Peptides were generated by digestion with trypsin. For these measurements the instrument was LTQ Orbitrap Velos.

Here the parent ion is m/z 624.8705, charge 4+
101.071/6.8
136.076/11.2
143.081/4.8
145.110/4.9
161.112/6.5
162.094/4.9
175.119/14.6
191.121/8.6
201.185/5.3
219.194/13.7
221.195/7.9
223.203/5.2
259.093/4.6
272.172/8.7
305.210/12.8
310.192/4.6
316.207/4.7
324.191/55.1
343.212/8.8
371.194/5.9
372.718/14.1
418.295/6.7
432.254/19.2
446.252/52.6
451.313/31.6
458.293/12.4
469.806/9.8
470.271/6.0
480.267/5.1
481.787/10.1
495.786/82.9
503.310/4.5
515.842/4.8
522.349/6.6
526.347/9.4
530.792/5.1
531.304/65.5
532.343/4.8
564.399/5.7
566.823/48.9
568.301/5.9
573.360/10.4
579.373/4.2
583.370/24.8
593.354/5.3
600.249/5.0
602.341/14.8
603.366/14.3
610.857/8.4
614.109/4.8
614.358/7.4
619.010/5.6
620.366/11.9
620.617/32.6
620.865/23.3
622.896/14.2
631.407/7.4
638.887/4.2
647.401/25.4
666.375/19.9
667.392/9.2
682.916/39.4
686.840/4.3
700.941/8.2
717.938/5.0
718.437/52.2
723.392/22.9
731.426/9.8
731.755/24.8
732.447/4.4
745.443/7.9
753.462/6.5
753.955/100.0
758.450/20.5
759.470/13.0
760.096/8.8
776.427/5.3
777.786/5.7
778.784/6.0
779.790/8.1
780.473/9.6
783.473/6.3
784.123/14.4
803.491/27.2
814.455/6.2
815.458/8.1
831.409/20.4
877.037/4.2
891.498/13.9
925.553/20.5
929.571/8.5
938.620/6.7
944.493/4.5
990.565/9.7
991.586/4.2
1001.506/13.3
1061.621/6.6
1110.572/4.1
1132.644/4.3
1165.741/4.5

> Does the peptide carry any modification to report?
Yes. Modification(s): an iTRAQ 8-plex tag on the N-terminus and an iTRAQ 8-plex tag on K16.

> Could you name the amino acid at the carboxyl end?
It is arginine (R).

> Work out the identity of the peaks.
y1	175.119
y5	938.620
y5++	469.806
y6++	526.347
y7	1165.741
y7++	583.370
y8++	647.401
y9++	682.916
y10++	718.437
y11++	753.955
y12++	803.491
y14++	925.553
b3++	324.191
b4++	372.718
b5	891.498
b5++	446.252
b6	990.565
b6++	495.786
b7++	531.304
b8	1132.644
b8++	566.823
b9++	602.341
b10++	666.375
b11++	723.392
b13++	815.458
y8-NH3++	638.887
y11-NH3++	745.443
p-H2O++++	620.366
p-NH3++++	620.617
internal AA	143.081
Q immonium	101.071
cleaved tag	305.210
p-NH3++++ isotope	620.865

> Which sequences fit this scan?
  [iTRAQ8plex]-RGEPFVAAAQNLAFLK[iTRAQ8plex]R, probability 99%

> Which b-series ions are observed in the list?
b3, b4, b5, b6, b7, b8, b9, b10, b11 and b13.

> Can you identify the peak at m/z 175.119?
The peak at m/z 175.119 comes from y1, that is, the last residue (R), charge 1+.

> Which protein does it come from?
CRC domain-containing protein (PHATRDRAFT_42794, B7FPK1), residues 395 to 411.

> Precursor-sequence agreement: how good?
From the calculated m/z, 624.8719, an error of -2.3 ppm follows.